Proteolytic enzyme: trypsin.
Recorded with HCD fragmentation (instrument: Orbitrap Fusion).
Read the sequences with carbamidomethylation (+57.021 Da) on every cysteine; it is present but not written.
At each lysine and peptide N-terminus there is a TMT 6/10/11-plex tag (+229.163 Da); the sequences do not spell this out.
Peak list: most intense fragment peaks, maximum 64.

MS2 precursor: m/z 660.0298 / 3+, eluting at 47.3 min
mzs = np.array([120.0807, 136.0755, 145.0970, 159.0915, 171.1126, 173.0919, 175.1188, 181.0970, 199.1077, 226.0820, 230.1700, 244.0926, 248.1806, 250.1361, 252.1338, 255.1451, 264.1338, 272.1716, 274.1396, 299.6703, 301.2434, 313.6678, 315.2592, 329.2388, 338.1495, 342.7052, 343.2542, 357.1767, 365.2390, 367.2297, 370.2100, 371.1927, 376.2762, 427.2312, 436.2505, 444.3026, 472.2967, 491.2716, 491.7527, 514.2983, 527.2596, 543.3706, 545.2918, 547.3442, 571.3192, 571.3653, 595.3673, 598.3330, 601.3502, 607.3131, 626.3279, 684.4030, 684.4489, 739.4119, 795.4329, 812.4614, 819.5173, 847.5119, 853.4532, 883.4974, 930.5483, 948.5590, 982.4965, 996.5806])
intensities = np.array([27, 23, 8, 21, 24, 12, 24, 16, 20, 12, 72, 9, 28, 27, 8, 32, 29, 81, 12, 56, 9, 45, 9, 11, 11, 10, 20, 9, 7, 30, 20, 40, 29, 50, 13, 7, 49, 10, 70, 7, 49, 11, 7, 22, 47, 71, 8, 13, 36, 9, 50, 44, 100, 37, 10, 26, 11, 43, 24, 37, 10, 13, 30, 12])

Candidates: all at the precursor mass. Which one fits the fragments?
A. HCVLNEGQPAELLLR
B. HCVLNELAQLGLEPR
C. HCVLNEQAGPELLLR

Option B.

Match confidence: very strong
Peak assignments:
175.12,y1
272.17,y2
514.30,y4
571.32,y5
684.40,y6
342.71,y6 2+
812.46,y7
883.50,y8
996.58,y9
367.23,b1
527.26,b2
264.13,b2 2+
626.33,b3
313.67,b3 2+
739.41,b4
370.21,b4 2+
853.45,b5
427.23,b5 2+
982.50,b6
491.75,b6 2+
255.15,y2-NH3
795.43,y7-NH3
598.33,a3
171.11,internal-LG
226.08,internal-NE-H2O
244.09,internal-NE
357.18,internal-LNE
230.17,cleaved tag